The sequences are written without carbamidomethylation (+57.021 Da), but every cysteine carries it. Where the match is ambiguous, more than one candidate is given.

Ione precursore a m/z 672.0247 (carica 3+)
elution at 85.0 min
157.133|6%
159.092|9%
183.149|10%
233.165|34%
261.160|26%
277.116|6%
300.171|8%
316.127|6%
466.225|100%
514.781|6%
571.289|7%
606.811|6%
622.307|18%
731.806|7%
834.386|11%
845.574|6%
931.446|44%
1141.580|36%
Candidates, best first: {"LFEWLLAPLPPDHFYR": "90%"}
Chemical formula: C101H140N22O22
Monoisotopic mass: 2013.0513 Da
Mass error: +0.5 ppm
Intensity explained: 90%
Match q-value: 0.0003
From protein: Ribosomal oxygenase 1 (Riox1, Q9JJF3)
Protein positions: 167-182
Protein's organism: Mus musculus
Order taken from the database: L1-F2, E3-L6, P8-L9, P11-D12, H13-R16
Ion assignments:
* 622.307 = y4
* 834.386 = y6
* 931.446 = y7
* 466.225 = y7²⁺
* 1141.580 = y9
* 571.289 = y9²⁺
* 606.811 = y10²⁺
* 261.160 = b2
* 233.165 = a2
* 277.116 = FE internal
* 300.171 = WL internal
* 316.127 = EW internal
* 159.092 = imm(W)

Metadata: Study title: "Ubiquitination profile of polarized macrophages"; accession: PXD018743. Derived from Mus musculus. Sample details: material: macrophages; treatment: interleukin-4; extract: K-ε-GG ubiquitin remnant peptide enrichment. The sample was digested using trypsin. The mass spectrometer used was Q Exactive, with HCD as the fragmentation method.